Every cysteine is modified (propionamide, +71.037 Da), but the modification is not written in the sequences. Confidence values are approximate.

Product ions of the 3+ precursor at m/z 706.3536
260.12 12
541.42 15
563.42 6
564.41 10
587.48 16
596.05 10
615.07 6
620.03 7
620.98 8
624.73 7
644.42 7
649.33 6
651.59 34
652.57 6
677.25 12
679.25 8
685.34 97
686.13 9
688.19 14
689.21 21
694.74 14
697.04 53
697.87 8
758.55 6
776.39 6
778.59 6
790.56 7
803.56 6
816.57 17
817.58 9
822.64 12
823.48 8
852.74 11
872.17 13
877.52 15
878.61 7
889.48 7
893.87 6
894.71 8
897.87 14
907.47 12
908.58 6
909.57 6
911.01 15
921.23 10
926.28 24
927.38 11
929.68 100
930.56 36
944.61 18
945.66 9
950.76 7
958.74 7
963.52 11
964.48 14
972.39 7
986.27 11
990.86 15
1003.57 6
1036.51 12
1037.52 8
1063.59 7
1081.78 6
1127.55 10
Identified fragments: 260.12 (y2) | 541.42 (y9 2+) | 587.48 (b9 2+) | 615.07 (y10 2+) | 651.59 (b10 2+) | 685.34 (y6-H2O) | 758.55 (b12 2+) | 776.39 (b6) | 816.57 (y7) | 817.58 (y7 13C) | 822.64 (b13 2+) | 852.74 (y14 2+) | 872.17 (b14 2+) | 889.48 (b7) | 926.28 (y15 2+) | 929.68 (b15 2+) | 944.61 (y8) | 945.66 (y8 13C) | 986.27 (b16 2+) | 990.86 (y16 2+) | 1036.51 (b8) | 1037.52 (b8 13C) | 1063.59 (y9-H2O) | 1081.78 (y9)
Proposed peptide: HEM(ox)AQYLFHQITQVDLK 0.99
Elemental formula: C95H145N25O28S
Error: -1.0 ppm
Intensity explained: 52%
Bond coverage: 13 of 16
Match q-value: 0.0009
Order not fixed by the main ion series: A4-Y6, I11-T12

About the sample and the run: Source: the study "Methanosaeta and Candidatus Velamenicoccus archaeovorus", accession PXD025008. Sample conditions: run type: fraction series; organism: Methanosaeta and Candidatus Velamenicoccus archaeovorus (enrichment culture); material: cells; medium: methanogenic medium with limonene as carbon source; extract: 10 000 S pellet (10kS cells); fraction: gel slice 04. The digesting enzyme was trypsin. Mass spectrometer: LTQ Orbitrap Velos. Fragmentation method: CID. Fragment m/z values are accurate only to about 0.5.